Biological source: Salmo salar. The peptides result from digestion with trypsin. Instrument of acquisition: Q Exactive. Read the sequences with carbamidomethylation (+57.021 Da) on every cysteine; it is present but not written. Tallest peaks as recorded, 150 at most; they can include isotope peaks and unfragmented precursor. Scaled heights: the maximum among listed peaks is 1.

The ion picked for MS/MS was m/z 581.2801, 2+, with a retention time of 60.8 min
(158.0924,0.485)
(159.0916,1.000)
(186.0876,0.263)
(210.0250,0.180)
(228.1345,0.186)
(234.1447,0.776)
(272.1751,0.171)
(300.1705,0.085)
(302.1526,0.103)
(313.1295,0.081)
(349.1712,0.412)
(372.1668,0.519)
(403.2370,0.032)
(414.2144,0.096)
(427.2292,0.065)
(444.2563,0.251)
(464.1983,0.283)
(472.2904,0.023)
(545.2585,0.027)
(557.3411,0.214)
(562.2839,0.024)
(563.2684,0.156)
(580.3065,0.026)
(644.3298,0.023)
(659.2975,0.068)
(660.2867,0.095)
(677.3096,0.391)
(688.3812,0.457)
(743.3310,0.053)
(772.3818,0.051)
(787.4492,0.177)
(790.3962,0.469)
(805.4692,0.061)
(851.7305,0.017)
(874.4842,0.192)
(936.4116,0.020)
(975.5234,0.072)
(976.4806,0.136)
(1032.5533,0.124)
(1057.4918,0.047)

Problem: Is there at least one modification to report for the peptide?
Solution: Yes; deamidation on N8.

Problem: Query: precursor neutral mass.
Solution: Multiplying (m/z − 1.00728) by 2 gives a neutral mass of 1160.546 Da.

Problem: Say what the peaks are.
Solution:
158.0924	a2
159.0916	imm W
186.0876	b2
228.1345	int. LN
234.1447	y2
272.1751	int. WL-CO
300.1705	int. WL
349.1712	y3
372.1668	b3
414.2144	int. WLN
464.1983	y4
545.2585	y5-H2O
563.2684	y5
659.2975	y6-H2O
660.2867	y6-NH3
677.3096	y6
772.3818	y7-H2O
790.3962	y7
976.4806	y8

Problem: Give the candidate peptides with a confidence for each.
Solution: NAWLNVDN[Deamidated]SK
Match confidence: confident

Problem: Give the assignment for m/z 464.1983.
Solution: m/z 464.1983 is due to y4, that is, the last 4 residues (DNSK), charge 1+.

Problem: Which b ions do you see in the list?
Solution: b2 and b3.